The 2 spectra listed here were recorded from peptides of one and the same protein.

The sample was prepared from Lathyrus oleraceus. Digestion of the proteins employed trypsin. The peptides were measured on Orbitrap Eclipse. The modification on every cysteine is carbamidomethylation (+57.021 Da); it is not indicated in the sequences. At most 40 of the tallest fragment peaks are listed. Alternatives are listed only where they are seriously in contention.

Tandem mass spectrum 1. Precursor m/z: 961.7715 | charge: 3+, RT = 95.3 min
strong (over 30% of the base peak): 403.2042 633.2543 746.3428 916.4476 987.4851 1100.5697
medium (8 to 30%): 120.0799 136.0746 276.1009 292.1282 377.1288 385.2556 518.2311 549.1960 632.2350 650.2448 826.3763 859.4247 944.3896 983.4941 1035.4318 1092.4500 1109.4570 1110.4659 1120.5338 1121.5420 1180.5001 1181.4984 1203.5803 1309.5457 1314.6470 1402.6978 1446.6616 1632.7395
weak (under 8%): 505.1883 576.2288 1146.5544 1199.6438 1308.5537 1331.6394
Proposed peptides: {"M(+15.99)QGSETPNTFAQSSSDVLAGIIDDGNGR": "99%"}
Peak labels:
imm. F: 120.0799
b2: 276.1009
int(SSSD): 377.1288
y4: 403.2042
y5: 518.2311
b5: 549.1960
b6-H2O: 632.2350
y6: 633.2543
b6: 650.2448
y7: 746.3428
y8: 859.4247
y9: 916.4476
y10: 987.4851
y11: 1100.5697
b10: 1109.4570
b10 isotope: 1110.4659
b11: 1180.5001
b11 isotope: 1181.4984
y12: 1199.6438
b12: 1308.5537
b12 isotope: 1309.5457

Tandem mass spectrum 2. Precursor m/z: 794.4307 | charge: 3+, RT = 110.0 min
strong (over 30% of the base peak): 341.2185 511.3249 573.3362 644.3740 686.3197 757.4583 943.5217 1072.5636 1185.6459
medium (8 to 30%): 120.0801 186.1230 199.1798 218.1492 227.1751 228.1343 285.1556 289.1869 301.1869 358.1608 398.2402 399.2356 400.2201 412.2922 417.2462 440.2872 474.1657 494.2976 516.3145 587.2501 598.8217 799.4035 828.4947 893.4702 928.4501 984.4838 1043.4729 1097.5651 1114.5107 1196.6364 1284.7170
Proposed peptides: {"ILNVAPSECIVIEDALAGVQAAK": "99%"}
Peak labels:
a2: 199.1798
y2: 218.1492
b2: 227.1751
int(LN): 228.1343
int(NVA): 285.1556
y3: 289.1869
b3: 341.2185
int(IED): 358.1608
int(LNVA): 398.2402
y4-H2O: 399.2356
y4-NH3: 400.2201
a4: 412.2922
y4: 417.2462
b4: 440.2872
int(PSEC): 474.1657
b5-NH3: 494.2976
b5: 511.3249
y5: 516.3145
y6: 573.3362
int(PSECI): 587.2501
y7: 644.3740
int(PSECIV): 686.3197
y8: 757.4583
y9: 828.4947
y10: 943.5217
b9: 984.4838
y11: 1072.5636
b10: 1097.5651
y12: 1185.6459
b11: 1196.6364
y13: 1284.7170

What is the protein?
Protein SUPPRESSOR OF QUENCHING 1 (KIW84_030628, A0A9D4XT53, Pisum sativum).

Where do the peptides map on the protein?
ILNVAPSECIVIEDALAGVQAAK (228-250), MQGSETPNTFAQSSSDVLAGIIDDGNGR (300-327).

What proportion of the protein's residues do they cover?
4%, that is 51 of 1139 residues.